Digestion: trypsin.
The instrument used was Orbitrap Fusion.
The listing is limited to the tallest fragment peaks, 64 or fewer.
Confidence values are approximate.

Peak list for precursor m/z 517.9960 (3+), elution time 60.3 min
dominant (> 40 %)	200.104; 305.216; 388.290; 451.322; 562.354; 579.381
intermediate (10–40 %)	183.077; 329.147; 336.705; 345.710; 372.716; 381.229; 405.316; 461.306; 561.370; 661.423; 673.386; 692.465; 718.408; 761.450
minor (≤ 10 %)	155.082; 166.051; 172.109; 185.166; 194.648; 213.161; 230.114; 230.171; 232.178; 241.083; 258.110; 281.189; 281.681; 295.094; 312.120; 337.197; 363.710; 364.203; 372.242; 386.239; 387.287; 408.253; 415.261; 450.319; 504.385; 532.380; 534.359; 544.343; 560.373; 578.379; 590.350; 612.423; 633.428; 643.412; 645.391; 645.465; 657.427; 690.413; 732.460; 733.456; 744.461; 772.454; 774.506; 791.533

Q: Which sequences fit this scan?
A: AQEK[TMTpro]VLQK[TMTpro] (prob. 99%)

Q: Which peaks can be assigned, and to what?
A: 562.354 [y_2-NH3]; 579.381 [y_2]; 451.322 [y_1]; 305.216 [intact tag]; 200.104 [b_2]; 692.465 [y_3]; 183.077 [b_2-NH3]; 661.423 [internal-EK[TMTpro]V]; 329.147 [b_3]; 561.370 [y_2-H2O]; 381.229 [b_4(2+)]; 761.450 [b_4]; 372.716 [b_4-NH3(2+)]; 504.385 [internal-K[TMTpro]V-CO]; 791.533 [y_4]; 312.120 [b_3-NH3]; 532.380 [internal-K[TMTpro]V]; 258.110 [internal-QE]; 185.166 [internal-VL-CO]; 281.681 [y_2-NH3(2+)]; 643.412 [internal-EK[TMTpro]V-H2O]; 172.109 [a_2]; 774.506 [y_4-NH3]; 612.423 [y_5(2+)]; 690.413 [internal-QEK[TMTpro]]; 733.456 [a_4]; 230.114 [internal-QE-CO]; 213.161 [internal-VL]; 732.460 [y_7-NH3(2+)]; 645.465 [internal-K[TMTpro]VL]

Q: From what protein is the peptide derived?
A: Amphiphysin (Amph, Q7TQF7), residues 20 to 27; the same sequence is also encoded elsewhere (other genes: 2).

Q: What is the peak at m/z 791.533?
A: The annotation at m/z 791.533 is y_4, which stands for the last 4 residues (VLQK), charge 1+.